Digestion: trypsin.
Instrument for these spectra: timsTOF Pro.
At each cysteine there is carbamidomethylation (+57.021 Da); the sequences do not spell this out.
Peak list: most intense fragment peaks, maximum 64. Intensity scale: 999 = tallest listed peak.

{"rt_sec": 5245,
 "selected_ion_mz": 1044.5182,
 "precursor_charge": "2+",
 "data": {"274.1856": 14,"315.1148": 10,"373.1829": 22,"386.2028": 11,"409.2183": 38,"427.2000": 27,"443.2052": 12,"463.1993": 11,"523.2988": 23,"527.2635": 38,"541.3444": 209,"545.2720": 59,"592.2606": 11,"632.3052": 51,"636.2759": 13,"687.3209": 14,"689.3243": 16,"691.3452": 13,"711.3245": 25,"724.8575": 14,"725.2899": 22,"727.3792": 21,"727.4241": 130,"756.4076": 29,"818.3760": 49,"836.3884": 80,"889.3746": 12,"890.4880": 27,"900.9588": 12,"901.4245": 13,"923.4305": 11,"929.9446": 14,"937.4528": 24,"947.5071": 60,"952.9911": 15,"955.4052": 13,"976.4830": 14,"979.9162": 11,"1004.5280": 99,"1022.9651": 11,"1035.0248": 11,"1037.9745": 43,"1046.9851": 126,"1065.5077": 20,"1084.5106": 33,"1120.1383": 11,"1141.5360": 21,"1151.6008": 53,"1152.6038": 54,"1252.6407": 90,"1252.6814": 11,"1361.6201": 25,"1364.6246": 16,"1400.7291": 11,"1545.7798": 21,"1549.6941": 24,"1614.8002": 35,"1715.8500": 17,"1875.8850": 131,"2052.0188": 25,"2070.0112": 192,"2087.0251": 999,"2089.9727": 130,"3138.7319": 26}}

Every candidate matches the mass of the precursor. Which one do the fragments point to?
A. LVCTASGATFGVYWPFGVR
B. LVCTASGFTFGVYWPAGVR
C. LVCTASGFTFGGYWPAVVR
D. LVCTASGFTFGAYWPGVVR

C = LVCTASGFTFGGYWPAVVR. Count of matched b and y ions: 8 for A, 15 for B, 19 for C and 15 for D.

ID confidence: 99%
Identified fragments: 274.19: y2 | 527.26: b5-H2O | 541.34: y5 | 545.27: b5 | 632.31: b6 | 689.32: b7 | 691.35: y12-H2O 2+ | 727.42: y6 | 818.38: b8-H2O | 836.39: b8 | 890.49: y7 | 929.94: y17-NH3 2+ | 937.45: b9 | 947.51: y8 | 1004.53: y9 | 1084.51: b10 | 1141.54: b11 | 1151.60: y10 | 1152.60: y10 isotope | 1252.64: y11 | 1361.62: b13 | 1614.80: y15 | 1715.85: y16 | 1875.89: y17